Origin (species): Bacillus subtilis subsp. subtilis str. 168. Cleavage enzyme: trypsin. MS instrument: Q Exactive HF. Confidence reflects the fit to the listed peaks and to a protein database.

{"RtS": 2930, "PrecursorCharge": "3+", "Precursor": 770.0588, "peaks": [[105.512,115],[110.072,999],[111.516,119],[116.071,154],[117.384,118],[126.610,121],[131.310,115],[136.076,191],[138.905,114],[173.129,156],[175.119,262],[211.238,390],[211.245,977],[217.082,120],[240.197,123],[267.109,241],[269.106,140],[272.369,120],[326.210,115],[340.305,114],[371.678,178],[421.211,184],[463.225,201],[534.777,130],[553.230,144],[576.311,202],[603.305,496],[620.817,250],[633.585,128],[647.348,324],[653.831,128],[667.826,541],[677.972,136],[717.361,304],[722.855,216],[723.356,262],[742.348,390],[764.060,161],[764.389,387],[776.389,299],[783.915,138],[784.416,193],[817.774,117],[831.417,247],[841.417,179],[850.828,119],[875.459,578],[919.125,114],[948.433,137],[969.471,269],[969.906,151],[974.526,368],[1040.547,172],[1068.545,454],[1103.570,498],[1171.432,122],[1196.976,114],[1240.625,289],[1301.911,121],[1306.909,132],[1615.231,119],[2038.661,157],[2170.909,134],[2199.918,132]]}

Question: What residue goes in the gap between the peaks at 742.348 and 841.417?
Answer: The match is valine (V): gap 99.069, residue mass 99.068.

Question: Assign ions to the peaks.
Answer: y1 175.119, y4 463.225, y5 576.311, y6 647.348, y7 776.389, y8 875.459, y9 974.526, y10 1103.570, y11 1240.625, y11++ 620.817, y14++ 783.915, b6 742.348, b6++ 371.678, b7 841.417, b7++ 421.211, b8 969.471, b9 1068.545, b9++ 534.777, b10++ 603.305, b11++ 667.826, b12++ 717.361, b14++ 831.417, a9 1040.547, p-H2O+++ 764.060, p-NH3+++ 764.389, internal HE 267.109, imm H 110.072, y14++ 13C 784.416

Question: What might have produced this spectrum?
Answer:
- NRVEQDVQVHEVVEAISNSR: almost certain

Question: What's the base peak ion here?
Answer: Identity of m/z 110.072: imm H - the immonium ion of histidine.